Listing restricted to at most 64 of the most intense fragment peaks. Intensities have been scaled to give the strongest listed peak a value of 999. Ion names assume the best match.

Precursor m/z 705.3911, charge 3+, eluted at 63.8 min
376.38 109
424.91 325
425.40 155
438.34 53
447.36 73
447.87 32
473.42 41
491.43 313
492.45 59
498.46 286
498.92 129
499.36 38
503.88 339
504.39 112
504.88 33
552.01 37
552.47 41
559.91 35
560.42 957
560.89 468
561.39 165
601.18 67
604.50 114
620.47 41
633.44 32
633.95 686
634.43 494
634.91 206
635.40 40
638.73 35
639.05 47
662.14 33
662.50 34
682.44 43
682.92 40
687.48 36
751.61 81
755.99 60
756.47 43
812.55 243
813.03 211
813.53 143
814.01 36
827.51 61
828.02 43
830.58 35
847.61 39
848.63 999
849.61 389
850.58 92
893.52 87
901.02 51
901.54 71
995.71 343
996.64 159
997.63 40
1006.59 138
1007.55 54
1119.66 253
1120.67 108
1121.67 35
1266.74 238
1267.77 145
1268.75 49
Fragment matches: 376.38 [y1+]; 424.91 [y5++]; 473.42 [y2-H2O+]; 491.43 [y2+]; 492.45 [y2+ M+1]; 498.46 [y6++]; 503.88 [b7++]; 560.42 [b8++]; 604.50 [y3+]; 633.95 [b9++]; 682.44 [b10++]; 751.61 [y4+]; 755.99 [b11++]; 812.55 [b12++]; 830.58 [y5-H2O+]; 848.63 [y5+]; 849.61 [y5+ M+1]; 893.52 [b6+]; 995.71 [y6+]; 996.64 [y6+ M+1]; 1006.59 [b7+]; 1007.55 [b7+ M+1]; 1119.66 [b8+]; 1120.67 [b8+ M+1]; 1266.74 [b9+]; 1267.77 [b9+ M+1]
Best candidate: [TMT6plex]-M[Oxidation]TQESALIFPFLN[Deamidated]K[TMT6plex] (prob. 99%)
Mods: a TMT 6/10/11-plex tag on the N-terminus, oxidation on M1, deamidation on N13 and a TMT 6/10/11-plex tag on K14
Formula: C92[13C]8H158N18[15N]2O27S
Monoisotopic mass: 2113.1535 Da
Mass error: -1.0 ppm
Matched intensity: 66%
Backbone bonds with an ion: 8 of 13
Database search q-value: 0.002
Source protein: Cell adhesion molecule 3 (Cadm3, Q99N28)
Protein positions: 276-289
Order taken from the database: M1-A6

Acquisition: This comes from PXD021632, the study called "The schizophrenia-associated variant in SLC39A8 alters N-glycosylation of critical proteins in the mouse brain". The specimen is from Mus musculus. Sample conditions: material: cerebral cortex; time: adult; extract: N-glycopeptides (HILIC and multi-lectin enrichment, PNGase F deglycosylated); fraction: 14. The enzyme used for digestion was trypsin. The fragmentation method was CID, and the measurements were made on Orbitrap Fusion Lumos. Fragment masses are of low resolution, good to about 0.5 m/z.